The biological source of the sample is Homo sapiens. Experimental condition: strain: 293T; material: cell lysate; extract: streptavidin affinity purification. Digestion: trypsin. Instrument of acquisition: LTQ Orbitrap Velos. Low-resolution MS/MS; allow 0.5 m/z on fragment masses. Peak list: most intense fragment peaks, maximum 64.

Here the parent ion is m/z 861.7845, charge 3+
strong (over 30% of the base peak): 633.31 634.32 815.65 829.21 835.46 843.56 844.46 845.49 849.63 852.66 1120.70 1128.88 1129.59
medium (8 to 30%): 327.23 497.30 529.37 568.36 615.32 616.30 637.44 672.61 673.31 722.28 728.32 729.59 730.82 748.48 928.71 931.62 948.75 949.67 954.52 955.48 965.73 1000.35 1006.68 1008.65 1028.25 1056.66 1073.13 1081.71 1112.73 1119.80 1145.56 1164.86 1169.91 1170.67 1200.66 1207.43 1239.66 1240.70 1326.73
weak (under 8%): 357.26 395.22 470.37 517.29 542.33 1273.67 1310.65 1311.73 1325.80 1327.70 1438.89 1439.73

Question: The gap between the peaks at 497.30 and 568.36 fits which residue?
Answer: That is a gap of 71.06, so it matches alanine (A) (residue mass 71.04).

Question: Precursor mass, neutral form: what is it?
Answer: Mass (neutral) 2582.332 Da, computed as (m/z − 1.00728) × 3.

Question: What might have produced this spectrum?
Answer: AVSSAIAQLLGEVAQGNENYAGIAAR[+10.0083] (very strong, 99%)

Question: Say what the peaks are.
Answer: y16++ 815.65, b23++ 1128.88, y20++ 1028.25, b10 954.52, y11 1145.56, b20++ 1008.65, a12 1112.73, y18++ 928.71, b10 iso1 955.48, y3 327.23, b24++ 1164.86, y6 568.36, y14++ 722.28, y12++ 637.44, b16++ 748.48, y24++ 1207.43, y5 497.30, b13 1239.66, b8 728.32, b6 529.37, y13++ 673.31, b13 iso1 1240.70, b14 1310.65, y12 1273.67, b15 1438.89, b15 iso1 1439.73, b14 iso1 1311.73

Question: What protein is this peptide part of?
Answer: Talin-1 (TLN1, Q9Y490), residues 1097 to 1122.

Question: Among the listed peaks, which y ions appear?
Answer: y3, y5, y6, y11, y12, y13, y14, y16, y18, y20 and y24.

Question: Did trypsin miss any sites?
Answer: It has none.

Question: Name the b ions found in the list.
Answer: b6, b8, b10, b13, b14, b15, b16, b20, b23 and b24.